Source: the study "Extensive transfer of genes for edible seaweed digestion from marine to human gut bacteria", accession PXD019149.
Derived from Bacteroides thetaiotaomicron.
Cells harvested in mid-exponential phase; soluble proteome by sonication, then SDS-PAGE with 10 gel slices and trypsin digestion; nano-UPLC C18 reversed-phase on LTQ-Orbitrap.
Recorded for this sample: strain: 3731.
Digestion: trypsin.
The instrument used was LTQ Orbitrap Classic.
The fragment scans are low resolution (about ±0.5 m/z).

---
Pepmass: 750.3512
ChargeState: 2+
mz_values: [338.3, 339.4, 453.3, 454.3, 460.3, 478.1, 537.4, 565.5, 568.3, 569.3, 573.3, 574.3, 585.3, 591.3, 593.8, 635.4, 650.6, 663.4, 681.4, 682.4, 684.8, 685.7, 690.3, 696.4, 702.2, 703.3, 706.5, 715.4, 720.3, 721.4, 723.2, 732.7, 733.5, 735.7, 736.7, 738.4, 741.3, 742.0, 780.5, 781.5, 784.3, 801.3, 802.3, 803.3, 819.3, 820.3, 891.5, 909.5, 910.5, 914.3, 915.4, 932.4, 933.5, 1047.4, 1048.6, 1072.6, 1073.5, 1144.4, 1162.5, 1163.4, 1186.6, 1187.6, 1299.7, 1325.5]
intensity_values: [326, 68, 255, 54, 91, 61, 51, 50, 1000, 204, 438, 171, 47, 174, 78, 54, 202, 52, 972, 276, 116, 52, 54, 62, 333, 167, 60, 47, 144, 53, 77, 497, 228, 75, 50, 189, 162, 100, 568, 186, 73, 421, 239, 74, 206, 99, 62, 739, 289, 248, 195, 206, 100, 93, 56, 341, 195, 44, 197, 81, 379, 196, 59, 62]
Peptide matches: {"EAINYEVLDDYR": "99%"}
Mods: none | Formula: C66H98N16O24 | Precursor error: -4.1 ppm | Intensity explained: 68% | Bonds covered: 9 of 11 | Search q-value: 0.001 | Precursor neutral mass: 1498.688 Da | Order taken from the database: E1-A2, Y11-R12
Matched peaks: y2 338.3 | y3 453.3 | y3 M+1 454.3 | y4 568.3 | y4 M+1 569.3 | b5-H2O 573.3 | b5 591.3 | y9++ 593.8 | y10++ 650.6 | y5-H2O 663.4 | y5 681.4 | y5 M+1 682.4 | b6 720.3 | b6 M+1 721.4 | parent-H2O++ 741.3 | y6 780.5 | y6 M+1 781.5 | b7 819.3 | b7 M+1 820.3 | y7-H2O 891.5 | y7 909.5 | y7 M+1 910.5 | b8 932.4 | b8 M+1 933.5 | b9 1047.4 | b9 M+1 1048.6 | y8 1072.6 | y8 M+1 1073.5 | b10 1162.5 | b10 M+1 1163.4 | y9 1186.6 | y9 M+1 1187.6 | y10 1299.7